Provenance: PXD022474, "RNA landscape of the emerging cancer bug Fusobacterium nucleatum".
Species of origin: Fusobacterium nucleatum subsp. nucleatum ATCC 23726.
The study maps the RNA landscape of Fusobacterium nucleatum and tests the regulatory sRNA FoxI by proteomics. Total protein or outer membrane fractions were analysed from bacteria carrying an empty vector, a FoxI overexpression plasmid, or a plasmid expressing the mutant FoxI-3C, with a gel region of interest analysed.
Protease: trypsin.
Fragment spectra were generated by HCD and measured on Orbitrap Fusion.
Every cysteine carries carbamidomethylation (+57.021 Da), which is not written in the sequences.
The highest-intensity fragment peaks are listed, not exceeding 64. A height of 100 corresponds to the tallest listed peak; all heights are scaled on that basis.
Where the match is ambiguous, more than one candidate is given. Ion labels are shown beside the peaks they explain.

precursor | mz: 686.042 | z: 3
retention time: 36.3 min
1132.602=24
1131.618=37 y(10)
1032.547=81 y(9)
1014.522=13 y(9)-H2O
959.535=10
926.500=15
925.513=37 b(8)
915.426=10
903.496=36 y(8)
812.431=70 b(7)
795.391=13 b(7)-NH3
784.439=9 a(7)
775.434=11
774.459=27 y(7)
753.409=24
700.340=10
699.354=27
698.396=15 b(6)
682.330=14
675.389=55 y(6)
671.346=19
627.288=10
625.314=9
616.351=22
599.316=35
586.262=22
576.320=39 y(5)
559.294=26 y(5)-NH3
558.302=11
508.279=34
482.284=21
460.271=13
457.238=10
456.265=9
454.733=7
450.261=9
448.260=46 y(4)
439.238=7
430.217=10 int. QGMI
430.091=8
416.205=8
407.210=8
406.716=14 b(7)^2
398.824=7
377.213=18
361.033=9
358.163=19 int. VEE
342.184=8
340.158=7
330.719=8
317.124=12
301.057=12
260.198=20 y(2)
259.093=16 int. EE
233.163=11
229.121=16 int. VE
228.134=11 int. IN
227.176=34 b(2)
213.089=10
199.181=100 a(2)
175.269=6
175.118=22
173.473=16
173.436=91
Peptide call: LINDKNNIVEEVVQGMIK
Certainty: 99%
Mods: none; Formula: C89H154N24O29S; Calculated monoisotopic mass: 2055.1034 Da; Share of listed intensity explained: 54%; Cleavages seen: 11 of 17; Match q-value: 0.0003